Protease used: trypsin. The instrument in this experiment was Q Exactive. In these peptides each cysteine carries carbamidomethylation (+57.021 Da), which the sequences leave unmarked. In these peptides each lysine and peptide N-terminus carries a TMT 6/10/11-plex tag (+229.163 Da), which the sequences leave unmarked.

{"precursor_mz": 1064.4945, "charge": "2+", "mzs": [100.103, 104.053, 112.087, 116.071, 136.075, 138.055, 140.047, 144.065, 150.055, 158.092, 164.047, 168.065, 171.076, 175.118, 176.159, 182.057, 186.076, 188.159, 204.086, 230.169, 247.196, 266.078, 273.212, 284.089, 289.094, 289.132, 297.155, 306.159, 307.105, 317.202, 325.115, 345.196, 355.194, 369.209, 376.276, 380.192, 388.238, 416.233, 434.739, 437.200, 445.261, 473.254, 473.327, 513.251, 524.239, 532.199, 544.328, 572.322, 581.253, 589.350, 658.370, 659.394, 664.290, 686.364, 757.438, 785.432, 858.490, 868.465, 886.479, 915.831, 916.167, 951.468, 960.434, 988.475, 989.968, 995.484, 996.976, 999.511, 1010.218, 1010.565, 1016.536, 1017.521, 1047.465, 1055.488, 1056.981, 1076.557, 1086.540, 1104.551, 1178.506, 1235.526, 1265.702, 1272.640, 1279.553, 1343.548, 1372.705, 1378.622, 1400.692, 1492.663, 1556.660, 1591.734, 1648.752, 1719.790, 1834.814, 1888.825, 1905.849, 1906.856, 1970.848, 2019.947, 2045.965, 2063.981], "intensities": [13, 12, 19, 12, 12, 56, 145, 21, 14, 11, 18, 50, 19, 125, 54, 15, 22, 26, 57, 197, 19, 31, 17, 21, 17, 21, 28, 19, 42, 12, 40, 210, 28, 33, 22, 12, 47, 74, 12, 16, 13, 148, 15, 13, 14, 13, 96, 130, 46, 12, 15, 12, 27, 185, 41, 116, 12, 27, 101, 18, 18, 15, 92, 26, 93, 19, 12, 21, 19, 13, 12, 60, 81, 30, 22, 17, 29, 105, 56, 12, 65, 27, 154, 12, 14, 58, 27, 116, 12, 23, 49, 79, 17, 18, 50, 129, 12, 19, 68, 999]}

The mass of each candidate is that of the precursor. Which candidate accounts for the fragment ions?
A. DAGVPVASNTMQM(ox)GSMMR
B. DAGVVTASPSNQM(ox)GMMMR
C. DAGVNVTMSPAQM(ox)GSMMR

The peptide is DAGVNVTMSPAQM(ox)GSMMR (C).

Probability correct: 99%
Fragment matches:
y1	175.118
y2	306.159
y3	437.200
y5	581.253
y12	1343.548
y14	1556.660
b1	345.196
b2	416.233
b3	473.254
b4	572.322
b5	686.364
b6	785.432
b7	886.479
b8	1017.521
b9	1104.551
b11	1272.640
b12	1400.692
y1-NH3	158.092
y2-NH3	289.132
y6-CH4SO	664.290
y9-CH4SO	960.434
y10-CH4SO	1047.465
y11-CH4SO	1178.506
y12-CH4SO	1279.553
y13-CH4SO	1378.622
y14-CH4SO	1492.663
y15-CH4SO	1591.734
y16-CH4SO	1648.752
y17-CH4SO	1719.790
b7-H2O	868.465
b8-H2O	999.511
b9-H2O	1086.540
a1	317.202
a2	388.238
a3	445.261
a4	544.328
a5	658.370
a6	757.438
a7	858.490
a9	1076.557
a12	1372.705
precursor-H2O(2+)	1055.488
int(PAQ)	297.155
Imm-M	104.053
Imm-R-NH3	112.087
whole tag	230.169